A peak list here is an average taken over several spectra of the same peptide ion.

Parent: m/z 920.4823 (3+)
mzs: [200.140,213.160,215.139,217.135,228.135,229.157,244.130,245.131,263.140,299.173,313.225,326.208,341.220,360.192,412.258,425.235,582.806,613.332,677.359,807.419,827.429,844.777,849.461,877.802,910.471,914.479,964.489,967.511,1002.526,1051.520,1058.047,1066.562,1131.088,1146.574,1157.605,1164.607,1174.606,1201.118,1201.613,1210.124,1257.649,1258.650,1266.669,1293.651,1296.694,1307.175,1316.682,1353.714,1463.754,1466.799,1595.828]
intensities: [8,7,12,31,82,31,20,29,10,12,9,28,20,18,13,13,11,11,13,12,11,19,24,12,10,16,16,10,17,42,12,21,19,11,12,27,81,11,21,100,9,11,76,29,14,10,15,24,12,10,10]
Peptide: GAVLASEQALREAGIELSDFVRGNEK (99%)
PTMs: none
Molecular formula: C118H195N35O41
Matched intensity: 76%
Bond coverage: 18 of 25
Source protein: NH(3)-dependent NAD(+) synthetase (nadE, P18843)
Position in protein: 113-138
Protein's organism: Escherichia coli
Order not fixed by the main ion series: G1-A2, R11-E12, F20-E25
Fragment annotation: 200.14 [a_3]; 213.16 [int. VL]; 228.14 [b_3]; 313.23 [a_4]; 341.22 [b_4]; 412.26 [b_5]; 425.24 [y_7++]; 582.81 [y_10++]; 613.33 [b_12++]; 677.36 [b_14++]; 827.43 [b_9]; 844.78 [y_23+++]; 849.46 [y_7]; 877.80 [y_24+++]; 910.47 [y_16++]; 914.48 [prec-H2O+++]; 964.49 [y_8]; 1002.53 [y_18++]; 1051.52 [y_9]; 1058.05 [y_19-NH3++]; 1066.56 [y_19++]; 1131.09 [y_20++]; 1164.61 [y_10]; 1174.61 [y_21++]; 1201.12 [y_22-H2O++]; 1201.61 [y_22-NH3++]; 1210.12 [y_22++]; 1257.65 [y_23-H2O++]; 1266.67 [y_23++]; 1293.65 [y_11]; 1296.69 [b_13]; 1307.18 [b_25++]; 1353.71 [b_14]; 1463.75 [y_13]; 1466.80 [b_15]; 1595.83 [b_16]

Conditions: Species sampled: Escherichia coli. The spectra were recorded with HCD fragmentation.